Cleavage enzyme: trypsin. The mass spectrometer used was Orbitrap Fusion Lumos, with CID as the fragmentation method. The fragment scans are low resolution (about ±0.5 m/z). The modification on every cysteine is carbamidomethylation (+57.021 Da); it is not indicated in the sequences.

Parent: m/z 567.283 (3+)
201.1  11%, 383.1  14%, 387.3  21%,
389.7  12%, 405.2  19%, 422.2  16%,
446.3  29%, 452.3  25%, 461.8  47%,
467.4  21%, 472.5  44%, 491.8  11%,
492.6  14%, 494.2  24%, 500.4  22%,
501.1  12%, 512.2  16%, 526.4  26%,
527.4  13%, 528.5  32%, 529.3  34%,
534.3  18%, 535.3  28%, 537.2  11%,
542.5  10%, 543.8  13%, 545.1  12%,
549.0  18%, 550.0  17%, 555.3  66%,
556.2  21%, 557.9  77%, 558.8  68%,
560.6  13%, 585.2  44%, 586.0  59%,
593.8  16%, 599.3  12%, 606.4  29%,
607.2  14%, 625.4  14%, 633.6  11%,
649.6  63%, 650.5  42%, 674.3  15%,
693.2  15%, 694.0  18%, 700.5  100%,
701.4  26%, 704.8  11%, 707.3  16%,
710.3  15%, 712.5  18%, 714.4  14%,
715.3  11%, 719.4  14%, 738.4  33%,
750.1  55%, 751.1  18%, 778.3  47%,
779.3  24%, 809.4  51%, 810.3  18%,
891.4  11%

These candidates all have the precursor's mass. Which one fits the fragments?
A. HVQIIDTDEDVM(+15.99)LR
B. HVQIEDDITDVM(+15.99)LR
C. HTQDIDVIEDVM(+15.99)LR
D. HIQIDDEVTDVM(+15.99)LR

Answer: C

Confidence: secure
Annotation:
534.3 → y4
649.6 → y5
778.3 → y6
891.4 → y7
446.3 → y7^2+
710.3 → b6
809.4 → b7
405.2 → b7^2+
461.8 → b8^2+
526.4 → b9^2+
633.6 → b11^2+
779.3 → y6 isotope
810.3 → b7 isotope